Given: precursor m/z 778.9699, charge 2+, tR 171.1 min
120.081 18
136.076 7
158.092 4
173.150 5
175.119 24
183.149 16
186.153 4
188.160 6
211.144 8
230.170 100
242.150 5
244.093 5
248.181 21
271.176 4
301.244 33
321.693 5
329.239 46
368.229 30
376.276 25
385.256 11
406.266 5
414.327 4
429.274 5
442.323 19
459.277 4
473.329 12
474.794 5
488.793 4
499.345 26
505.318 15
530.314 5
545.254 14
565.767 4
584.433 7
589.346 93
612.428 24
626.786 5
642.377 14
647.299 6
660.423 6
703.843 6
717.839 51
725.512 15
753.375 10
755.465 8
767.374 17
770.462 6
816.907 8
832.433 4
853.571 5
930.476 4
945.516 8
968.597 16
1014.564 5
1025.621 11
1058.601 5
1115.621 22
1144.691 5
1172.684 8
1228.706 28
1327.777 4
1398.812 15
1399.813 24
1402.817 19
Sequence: [TMT6plex]-VIGILQDGFPIR, probability 0.99
Modified residues: a TMT 6/10/11-plex tag on the N-terminus
Molecular formula: C70[13C]4H122N17[15N]O18
Calculated mass: 1555.9289 Da
Error: -2.3 ppm
Cleavages seen: 10 of 11
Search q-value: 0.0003
Protein: Alpha-tocopherol transfer protein-like (TTPAL, Q9BTX7)
Neutral mass: 1555.925 Da
Stretches of unproven order: P10-I11
Annotated peaks: {"175.12": "y1", "385.26": "y3", "589.35": "y5", "832.43": "y7", "945.52": "y8", "1058.60": "y9", "1115.62": "y10", "1228.71": "y11", "329.24": "b1", "442.32": "b2", "499.35": "b3", "612.43": "b4", "725.51": "b5", "853.57": "b6", "968.60": "b7", "1025.62": "b8", "1172.68": "b9", "158.09": "y1-NH3", "271.18": "y2-NH3", "368.23": "y3-NH3", "301.24": "a1", "414.33": "a2", "584.43": "a4", "1144.69": "a9", "770.46": "precursor-NH3^2+", "183.15": "internal PI-CO", "211.14": "internal PI", "242.15": "internal LQ", "244.09": "internal QD", "120.08": "imm(F)", "230.17": "intact tag"}

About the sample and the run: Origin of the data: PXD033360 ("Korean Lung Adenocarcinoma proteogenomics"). This one is from Homo sapiens. Conditions of this sample: material: lung tissue; clinical group: never-smoker lung adenocarcinoma without EGFR or ALK alteration; extract: tryptic peptides, high-pH reversed-phase fraction, global proteome; fraction: 23. The digest was prepared with trypsin. Acquired on Q Exactive with HCD.